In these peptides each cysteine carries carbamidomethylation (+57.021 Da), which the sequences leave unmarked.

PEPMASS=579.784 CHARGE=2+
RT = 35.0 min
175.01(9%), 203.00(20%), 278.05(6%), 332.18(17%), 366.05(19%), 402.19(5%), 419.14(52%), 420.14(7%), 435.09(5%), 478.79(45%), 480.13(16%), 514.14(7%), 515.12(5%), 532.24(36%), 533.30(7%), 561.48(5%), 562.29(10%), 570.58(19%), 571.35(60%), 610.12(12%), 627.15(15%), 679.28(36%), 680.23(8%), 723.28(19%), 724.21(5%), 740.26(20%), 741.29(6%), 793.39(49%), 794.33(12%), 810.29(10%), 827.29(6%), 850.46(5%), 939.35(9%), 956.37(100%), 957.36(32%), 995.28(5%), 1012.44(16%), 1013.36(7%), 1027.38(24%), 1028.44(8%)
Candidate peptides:
#1 MAYNFLSGQK (confidence 0.99)
Modifications: none; Cleavages seen: 8 of 9; Neutral mass: 1157.553 Da; Residues the ladder does not order: G8-Q9
Peak identities:
175.01(9%) a2, 203.00(20%) b2, 278.05(6%) unassigned, 332.18(17%) y3, 366.05(19%) b3, 402.19(5%) y4-NH3, 419.14(52%) y4, 420.14(7%) y4 iso1, 435.09(5%) unassigned, 478.79(45%) y8++, 480.13(16%) b4, 514.14(7%) unassigned, 515.12(5%) unassigned, 532.24(36%) y5, 533.30(7%) y5 iso1, 561.48(5%) unassigned, 562.29(10%) unassigned, 570.58(19%) prec-H2O++, 571.35(60%) unassigned, 610.12(12%) b5-NH3, 627.15(15%) b5, 679.28(36%) y6, 680.23(8%) y6 iso1, 723.28(19%) b6-NH3, 724.21(5%) b6-NH3 iso1, 740.26(20%) b6, 741.29(6%) b6 iso1, 793.39(49%) y7, 794.33(12%) y7 iso1, 810.29(10%) b7-NH3, 827.29(6%) b7, 850.46(5%) unassigned, 939.35(9%) y8-NH3, 956.37(100%) y8, 957.36(32%) y8 iso1, 995.28(5%) b9-NH3, 1012.44(16%) b9, 1013.36(7%) b9 iso1, 1027.38(24%) y9, 1028.44(8%) y9 iso1

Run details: Instrument: Orbitrap Fusion ETD (fragmentation by CID). Fragment m/z values are accurate only to about 0.5. Origin: chemical peptide synthesis.